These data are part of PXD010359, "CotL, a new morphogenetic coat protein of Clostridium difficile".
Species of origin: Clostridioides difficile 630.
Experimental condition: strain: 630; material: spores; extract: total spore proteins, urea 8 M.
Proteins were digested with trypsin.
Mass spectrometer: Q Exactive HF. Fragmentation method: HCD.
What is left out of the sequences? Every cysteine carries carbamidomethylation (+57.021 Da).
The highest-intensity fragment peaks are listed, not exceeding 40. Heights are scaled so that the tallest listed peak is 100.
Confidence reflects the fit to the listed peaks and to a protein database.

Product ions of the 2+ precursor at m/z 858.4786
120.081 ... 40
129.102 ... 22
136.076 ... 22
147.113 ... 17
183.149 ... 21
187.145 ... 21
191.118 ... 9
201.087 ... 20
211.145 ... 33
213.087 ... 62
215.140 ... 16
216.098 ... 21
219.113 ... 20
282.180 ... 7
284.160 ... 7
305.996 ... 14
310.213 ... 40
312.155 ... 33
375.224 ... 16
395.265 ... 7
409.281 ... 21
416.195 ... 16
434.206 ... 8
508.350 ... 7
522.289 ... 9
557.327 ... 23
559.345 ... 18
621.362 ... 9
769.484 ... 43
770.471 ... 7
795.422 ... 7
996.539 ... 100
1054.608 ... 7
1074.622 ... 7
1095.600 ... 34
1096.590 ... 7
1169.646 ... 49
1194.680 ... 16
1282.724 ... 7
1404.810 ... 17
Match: PDVPLVVPEVNPEAIK 0.90
Elemental formula: C79H130N18O24; Mass error: -4.6 ppm; Explained intensity: 48%; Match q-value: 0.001; Specificity: one end was not made by the enzyme; Residues whose order the peaks leave open: P1-D2, P4-L5, P8-N11, P12-I15
Fragment annotation: 129.10 -> y1-H2O; 147.11 -> y1; 213.09 -> b2; 284.16 -> a3; 310.21 -> internal-VPL; 312.16 -> b3; 409.28 -> internal-VPLV; 522.29 -> b5; 557.33 -> y5; 621.36 -> b6; 996.54 -> y9; 1095.60 -> y10; 1194.68 -> y11; 1404.81 -> y13